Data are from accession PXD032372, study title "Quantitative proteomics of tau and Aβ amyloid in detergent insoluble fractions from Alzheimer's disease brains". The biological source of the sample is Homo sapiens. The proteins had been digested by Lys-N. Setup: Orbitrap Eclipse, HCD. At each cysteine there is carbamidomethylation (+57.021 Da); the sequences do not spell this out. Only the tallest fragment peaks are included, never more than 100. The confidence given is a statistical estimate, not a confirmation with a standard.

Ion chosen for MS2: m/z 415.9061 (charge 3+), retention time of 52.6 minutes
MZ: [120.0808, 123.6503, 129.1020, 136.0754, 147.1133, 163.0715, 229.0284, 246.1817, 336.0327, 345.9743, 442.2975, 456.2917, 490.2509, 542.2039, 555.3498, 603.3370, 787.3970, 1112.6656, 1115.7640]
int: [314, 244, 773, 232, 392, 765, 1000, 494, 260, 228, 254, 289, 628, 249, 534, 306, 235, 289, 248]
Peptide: KSLLSNLDEVK
Probability: 99%
Elemental formula: C54H96N14O19
Precursor error: -0.9 ppm
From protein: Programmed cell death 6-interacting protein (PDCD6IP, Q8WUM4)
Species: Homo sapiens
Precursor neutral mass: 1244.696 Da
Peak annotations: y1 (147.1133); y2 (246.1817); y4 (490.2509); y5 (603.3370); y1-H2O (129.1020)